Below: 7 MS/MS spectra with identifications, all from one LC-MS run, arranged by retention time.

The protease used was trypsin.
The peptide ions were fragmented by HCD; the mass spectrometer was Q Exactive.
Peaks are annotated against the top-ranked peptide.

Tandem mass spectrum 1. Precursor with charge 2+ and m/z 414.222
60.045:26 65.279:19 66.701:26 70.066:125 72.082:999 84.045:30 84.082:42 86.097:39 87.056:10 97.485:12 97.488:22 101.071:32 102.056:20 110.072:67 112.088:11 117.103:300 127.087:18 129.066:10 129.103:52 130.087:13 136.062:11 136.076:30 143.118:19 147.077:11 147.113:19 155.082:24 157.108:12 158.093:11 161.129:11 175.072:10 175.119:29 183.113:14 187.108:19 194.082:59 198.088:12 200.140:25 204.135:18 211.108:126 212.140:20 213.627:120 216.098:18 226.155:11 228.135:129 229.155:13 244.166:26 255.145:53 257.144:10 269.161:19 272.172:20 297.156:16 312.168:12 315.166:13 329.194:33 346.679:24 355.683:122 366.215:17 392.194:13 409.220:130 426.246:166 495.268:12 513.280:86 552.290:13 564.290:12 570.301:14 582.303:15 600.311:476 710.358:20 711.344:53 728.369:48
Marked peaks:
ion	m/z
y1	175.12
y2	272.17
y3	329.19
y4	426.25
y4^2	213.63
y5	513.28
y5^2	257.14
y6	600.31
y7	728.37
b2	228.14
b3	315.17
y1-H2O	157.11
y1-NH3	158.09
y2-NH3	255.15
y3-NH3	312.17
y4-NH3	409.22
y5-H2O	495.27
y6-H2O	582.30
y7-H2O	710.36
y7-NH3	711.34
y7-H2O^2	355.68
b2-NH3	211.11
b3-H2O	297.16
a2	200.14
internal PG-CO	127.09
internal SS-CO	147.08
internal PG	155.08
internal SS	175.07
internal QS-H2O	198.09
internal QS	216.10
imm S	60.05
imm P	70.07
imm V	72.08
imm Q-NH3	84.05
imm Q	101.07
imm R-NH3	112.09
Match: VQSSPGPR
Probability: 0.99

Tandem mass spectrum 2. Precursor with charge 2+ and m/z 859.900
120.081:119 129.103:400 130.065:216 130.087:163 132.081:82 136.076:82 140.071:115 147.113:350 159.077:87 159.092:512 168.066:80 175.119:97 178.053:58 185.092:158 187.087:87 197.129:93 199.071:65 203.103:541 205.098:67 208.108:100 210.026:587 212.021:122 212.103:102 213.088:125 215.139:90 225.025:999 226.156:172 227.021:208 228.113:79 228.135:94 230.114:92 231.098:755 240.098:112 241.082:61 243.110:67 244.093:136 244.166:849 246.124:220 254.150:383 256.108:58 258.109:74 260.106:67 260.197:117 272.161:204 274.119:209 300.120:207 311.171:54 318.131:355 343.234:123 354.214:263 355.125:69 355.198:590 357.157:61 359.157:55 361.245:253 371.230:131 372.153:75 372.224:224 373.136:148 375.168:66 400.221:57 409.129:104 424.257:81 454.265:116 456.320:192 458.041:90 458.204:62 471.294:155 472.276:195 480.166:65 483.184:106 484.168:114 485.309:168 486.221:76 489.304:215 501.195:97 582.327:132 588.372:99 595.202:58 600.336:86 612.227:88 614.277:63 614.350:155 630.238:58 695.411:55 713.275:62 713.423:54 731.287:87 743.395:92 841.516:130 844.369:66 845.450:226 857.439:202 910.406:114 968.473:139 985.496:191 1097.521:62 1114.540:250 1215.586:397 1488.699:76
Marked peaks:
ion	m/z
y1	147.11
y2	244.17
y3	372.22
y4	485.31
y5	614.35
y6	743.40
y7	857.44
y8	985.50
y9	1114.54
y10	1215.59
y12	1488.70
b2	231.10
b3	318.13
y1-H2O	129.10
y1-NH3	130.09
y2-H2O	226.16
y3-H2O	354.21
y3-NH3	355.20
y8-NH3	968.47
y9-NH3	1097.52
b2-H2O	213.09
b3-H2O	300.12
a2	203.10
internal NEE-H2O	355.13
internal SWT-H2O	357.16
internal TEQ	359.16
internal EQN	372.15
internal NEE	373.14
internal SWT	375.17
internal NEEI	486.22
internal EQNE	501.20
imm W	159.09
Match: TESWTEQNEEIQPK
Probability: 0.99

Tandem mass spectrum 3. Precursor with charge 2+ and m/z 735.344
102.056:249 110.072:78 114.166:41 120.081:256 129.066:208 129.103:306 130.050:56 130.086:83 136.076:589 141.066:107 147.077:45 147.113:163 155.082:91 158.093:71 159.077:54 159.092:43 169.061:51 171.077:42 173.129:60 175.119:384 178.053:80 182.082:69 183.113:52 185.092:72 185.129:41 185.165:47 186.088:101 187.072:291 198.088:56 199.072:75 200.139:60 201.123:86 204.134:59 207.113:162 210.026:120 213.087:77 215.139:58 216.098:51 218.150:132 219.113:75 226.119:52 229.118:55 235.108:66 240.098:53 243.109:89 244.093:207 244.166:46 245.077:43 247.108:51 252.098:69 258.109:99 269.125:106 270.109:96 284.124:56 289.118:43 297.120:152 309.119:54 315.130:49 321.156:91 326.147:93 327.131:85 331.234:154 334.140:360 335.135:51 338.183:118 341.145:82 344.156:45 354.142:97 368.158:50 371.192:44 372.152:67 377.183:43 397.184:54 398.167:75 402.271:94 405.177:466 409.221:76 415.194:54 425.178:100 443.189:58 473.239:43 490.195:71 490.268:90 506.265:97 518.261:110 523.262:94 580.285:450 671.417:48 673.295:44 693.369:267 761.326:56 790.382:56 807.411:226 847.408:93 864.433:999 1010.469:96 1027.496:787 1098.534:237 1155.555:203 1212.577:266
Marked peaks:
ion	m/z
y1	175.12
y2	338.18
y3	409.22
y4	523.26
y5	580.29
y6	693.37
y7	807.41
y8	864.43
y9	1027.50
y10	1098.53
y11	1155.56
y12	1212.58
b2	129.07
b3	258.11
b4	315.13
b5	372.15
b6	443.19
y1-NH3	158.09
y2-NH3	321.16
y7-NH3	790.38
y8-NH3	847.41
y9-NH3	1010.47
b3-H2O	240.10
b4-H2O	297.12
b5-H2O	354.14
b6-H2O	425.18
a5	344.16
a6	415.19
internal GE-CO	159.08
internal GE-H2O	169.06
internal NA	186.09
internal GE	187.07
internal AY-CO	207.11
internal AY	235.11
internal GNA	243.11
internal GEG	244.09
internal YGN	335.14
imm E	102.06
imm Y	136.08
Match: AGEGGAYGNLGNAYR
Probability: 0.99

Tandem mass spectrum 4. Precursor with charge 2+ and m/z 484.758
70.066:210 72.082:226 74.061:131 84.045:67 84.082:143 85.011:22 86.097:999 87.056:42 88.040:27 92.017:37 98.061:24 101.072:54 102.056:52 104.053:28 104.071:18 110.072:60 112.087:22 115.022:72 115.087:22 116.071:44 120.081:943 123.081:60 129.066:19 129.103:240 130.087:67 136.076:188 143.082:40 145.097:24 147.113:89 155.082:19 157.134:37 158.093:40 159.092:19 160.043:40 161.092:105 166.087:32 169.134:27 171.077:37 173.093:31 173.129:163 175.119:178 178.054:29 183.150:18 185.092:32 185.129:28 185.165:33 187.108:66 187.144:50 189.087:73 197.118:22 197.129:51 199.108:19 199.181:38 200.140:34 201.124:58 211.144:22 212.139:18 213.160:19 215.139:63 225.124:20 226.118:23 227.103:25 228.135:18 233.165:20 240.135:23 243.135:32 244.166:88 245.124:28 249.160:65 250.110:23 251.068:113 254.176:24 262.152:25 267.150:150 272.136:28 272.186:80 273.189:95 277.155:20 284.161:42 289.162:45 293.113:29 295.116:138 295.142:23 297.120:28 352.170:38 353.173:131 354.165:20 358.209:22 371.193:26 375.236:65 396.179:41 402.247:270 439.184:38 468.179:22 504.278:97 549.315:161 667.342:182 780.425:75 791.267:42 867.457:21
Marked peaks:
ion	m/z
y1	175.12
y2	262.15
y3	375.24
y4	504.28
y5	667.34
y6	780.43
y7	867.46
b2	189.09
y1-NH3	158.09
y2-NH3	245.12
y3-NH3	358.21
b2-H2O	171.08
b3-H2O	284.16
a1	74.06
a2	161.09
imm E-H2O	84.05
imm L/I	86.10
imm E	102.06
imm R-NH3	112.09
imm Y	136.08
Match: TSLYELSR
Probability: 0.99

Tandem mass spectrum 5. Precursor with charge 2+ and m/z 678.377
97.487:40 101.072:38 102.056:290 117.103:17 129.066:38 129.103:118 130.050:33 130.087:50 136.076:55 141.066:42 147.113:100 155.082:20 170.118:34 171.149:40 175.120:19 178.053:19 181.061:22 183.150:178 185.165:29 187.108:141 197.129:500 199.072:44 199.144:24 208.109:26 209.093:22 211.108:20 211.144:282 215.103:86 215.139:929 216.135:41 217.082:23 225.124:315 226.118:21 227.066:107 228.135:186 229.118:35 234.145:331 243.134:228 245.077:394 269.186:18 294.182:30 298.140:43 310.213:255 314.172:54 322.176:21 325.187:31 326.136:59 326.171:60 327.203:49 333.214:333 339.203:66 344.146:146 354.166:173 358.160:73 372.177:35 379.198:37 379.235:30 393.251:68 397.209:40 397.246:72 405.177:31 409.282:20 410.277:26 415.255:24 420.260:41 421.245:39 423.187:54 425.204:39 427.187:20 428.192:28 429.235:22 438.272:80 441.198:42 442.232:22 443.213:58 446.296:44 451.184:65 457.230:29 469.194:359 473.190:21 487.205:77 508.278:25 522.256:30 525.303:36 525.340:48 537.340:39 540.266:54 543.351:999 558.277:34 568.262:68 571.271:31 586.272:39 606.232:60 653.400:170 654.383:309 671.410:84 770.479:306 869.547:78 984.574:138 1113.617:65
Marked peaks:
ion	m/z
y1	147.11
y2	234.15
y3	333.21
y4	446.30
y5	543.35
y6	671.41
y7	770.48
y8	869.55
y9	984.57
y10	1113.62
b2	243.13
b3	372.18
b4	487.21
b5	586.27
y1-H2O	129.10
y1-NH3	130.09
y2-H2O	216.14
y5-H2O	525.34
y6-H2O	653.40
y6-NH3	654.38
y6-H2O^2	327.20
b2-H2O	225.12
b3-H2O	354.17
b4-H2O	469.19
b5-H2O	568.26
a1	102.06
a2	215.14
a5	558.28
internal VV-CO	171.15
internal PI-CO	183.15
internal VS	187.11
internal VV	199.14
internal PI	211.14
internal DV	215.10
internal ED-CO	217.08
internal QP	226.12
internal ED-H2O	227.07
internal VQ	228.14
internal ED	245.08
internal PIV	310.21
internal DVV	314.17
internal VQP	325.19
internal EDV-H2O	326.14
internal QPI	339.20
internal EDV	344.15
internal LED	358.16
internal PIVS	397.25
internal VQPI	438.27
internal DVVQ	442.23
internal EDVV	443.21
internal LEDV	457.23
imm Q	101.07
Match: ELEDVVQPIVSK
Probability: 0.99

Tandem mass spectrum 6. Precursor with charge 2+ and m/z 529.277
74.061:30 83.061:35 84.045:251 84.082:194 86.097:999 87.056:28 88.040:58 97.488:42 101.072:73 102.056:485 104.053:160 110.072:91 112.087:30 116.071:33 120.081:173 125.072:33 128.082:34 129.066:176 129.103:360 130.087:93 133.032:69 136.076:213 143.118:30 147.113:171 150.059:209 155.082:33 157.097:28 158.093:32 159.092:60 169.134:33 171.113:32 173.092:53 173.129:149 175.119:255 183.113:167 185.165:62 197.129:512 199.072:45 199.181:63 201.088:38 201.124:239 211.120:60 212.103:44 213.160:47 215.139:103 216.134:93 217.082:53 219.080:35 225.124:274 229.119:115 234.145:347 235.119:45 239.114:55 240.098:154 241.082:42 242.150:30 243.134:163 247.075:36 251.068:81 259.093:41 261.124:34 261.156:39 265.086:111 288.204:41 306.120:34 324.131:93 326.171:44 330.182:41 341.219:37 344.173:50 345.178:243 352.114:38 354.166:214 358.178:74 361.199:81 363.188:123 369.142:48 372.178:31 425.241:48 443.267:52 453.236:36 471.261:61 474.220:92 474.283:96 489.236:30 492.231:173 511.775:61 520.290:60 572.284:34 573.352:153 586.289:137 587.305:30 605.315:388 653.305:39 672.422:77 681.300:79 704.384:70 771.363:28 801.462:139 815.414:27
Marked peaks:
ion	m/z
y1	147.11
y2	234.15
y3	363.19
y4	492.23
y5	605.32
y6	704.38
b2	225.12
b3	354.17
b4	453.24
y1-H2O	129.10
y1-NH3	130.09
y2-H2O	216.13
y3-H2O	345.18
y4-H2O	474.22
y5-H2O	587.31
y7-H2O	815.41
a1	84.05
a2	197.13
a3	326.17
a4	425.24
internal LEE	372.18
imm K-NH3	84.08
imm L/I	86.10
imm Q	101.07
imm E	102.06
Match: (-17.03)-QIEVLEESK
Probability: 0.99

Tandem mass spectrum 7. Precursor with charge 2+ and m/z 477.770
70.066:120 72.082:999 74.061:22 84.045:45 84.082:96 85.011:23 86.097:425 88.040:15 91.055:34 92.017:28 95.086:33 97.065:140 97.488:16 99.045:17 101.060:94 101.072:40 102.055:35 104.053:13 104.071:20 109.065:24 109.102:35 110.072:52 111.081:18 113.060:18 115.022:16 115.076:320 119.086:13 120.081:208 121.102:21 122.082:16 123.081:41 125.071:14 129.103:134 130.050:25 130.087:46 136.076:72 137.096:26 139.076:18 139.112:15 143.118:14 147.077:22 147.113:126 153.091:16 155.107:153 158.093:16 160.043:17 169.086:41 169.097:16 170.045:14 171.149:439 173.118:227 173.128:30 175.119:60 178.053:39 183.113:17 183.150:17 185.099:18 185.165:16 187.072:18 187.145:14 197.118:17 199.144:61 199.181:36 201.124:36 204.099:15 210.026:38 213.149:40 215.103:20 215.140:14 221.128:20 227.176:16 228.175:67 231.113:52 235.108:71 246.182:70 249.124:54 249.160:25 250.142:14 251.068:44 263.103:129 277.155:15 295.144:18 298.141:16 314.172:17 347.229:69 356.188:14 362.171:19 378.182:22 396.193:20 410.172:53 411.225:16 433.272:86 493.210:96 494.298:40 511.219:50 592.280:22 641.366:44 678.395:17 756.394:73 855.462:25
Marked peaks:
ion	m/z
y1	147.11
y2	246.18
y3	347.23
y4	494.30
y5	641.37
y6	756.39
y7	855.46
b2	199.14
b3	314.17
y1-H2O	129.10
y1-NH3	130.09
a2	171.15
internal VDF	362.17
internal FFT-H2O	378.18
internal FFT	396.19
internal DFF	410.17
internal DFFT	511.22
imm V	72.08
imm T	74.06
imm K-NH3	84.08
imm D	88.04
imm F	120.08
Match: VVDFFTVK
Probability: 0.99